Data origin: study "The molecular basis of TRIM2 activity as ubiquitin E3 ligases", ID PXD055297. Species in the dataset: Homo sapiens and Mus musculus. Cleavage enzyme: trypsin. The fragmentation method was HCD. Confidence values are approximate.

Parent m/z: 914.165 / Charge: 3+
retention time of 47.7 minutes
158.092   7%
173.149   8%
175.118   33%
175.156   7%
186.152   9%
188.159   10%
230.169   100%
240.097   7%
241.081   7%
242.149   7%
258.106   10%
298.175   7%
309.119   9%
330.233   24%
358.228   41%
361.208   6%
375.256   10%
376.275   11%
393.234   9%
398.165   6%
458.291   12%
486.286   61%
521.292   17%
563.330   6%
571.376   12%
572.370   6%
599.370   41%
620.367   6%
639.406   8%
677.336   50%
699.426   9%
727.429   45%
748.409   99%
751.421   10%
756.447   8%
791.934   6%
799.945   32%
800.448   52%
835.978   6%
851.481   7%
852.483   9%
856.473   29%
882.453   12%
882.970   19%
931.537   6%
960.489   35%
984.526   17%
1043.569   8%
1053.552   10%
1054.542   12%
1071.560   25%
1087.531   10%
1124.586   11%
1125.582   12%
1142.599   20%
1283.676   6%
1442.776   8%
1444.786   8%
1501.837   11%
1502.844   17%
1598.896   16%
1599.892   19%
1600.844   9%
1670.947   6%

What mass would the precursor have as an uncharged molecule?
The expression (m/z − 1.00728) × 3 evaluates to 2739.473 Da.

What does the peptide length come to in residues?
The peptide is 20 residues long.

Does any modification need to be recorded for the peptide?
Yes, it is modified: a TMT 6/10/11-plex tag on the N-terminus and a TMT 6/10/11-plex tag on K12.

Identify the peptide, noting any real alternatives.
(tmt)-QQLQEQSAPPSK(tmt)PDGQLQFR
Confidence: near certain, 99%

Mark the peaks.
175.118 y1, 563.330 y4, 748.409 y6, 960.489 y8, 1501.837 y11, 751.421 y11²⁺, 1598.896 y12, 799.945 y12²⁺, 358.228 b1, 486.286 b2, 599.370 b3, 727.429 b4, 856.473 b5, 984.526 b6, 1071.560 b7, 1142.599 b8, 1283.676 b19²⁺, 158.092 y1-NH3, 1053.552 b7-H2O, 1054.542 b7-NH3, 1124.586 b8-H2O, 1125.582 b8-NH3, 330.233 a1, 458.291 a2, 571.376 a3, 1043.569 a7, 240.097 int. QE-H2O, 242.149 int. QL, 258.106 int. QE, 398.165 int. PDGQ, 639.406 int. PPSK(tmt), 851.481 int. PPSK(tmt)PD, 230.169 whole tag, 800.448 y12²⁺ isotope, 1502.844 y11 isotope, 1599.892 y12 isotope

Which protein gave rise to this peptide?
Nucleobindin-1 (Nucb1, Q02819, Mus musculus), residues 400 to 419.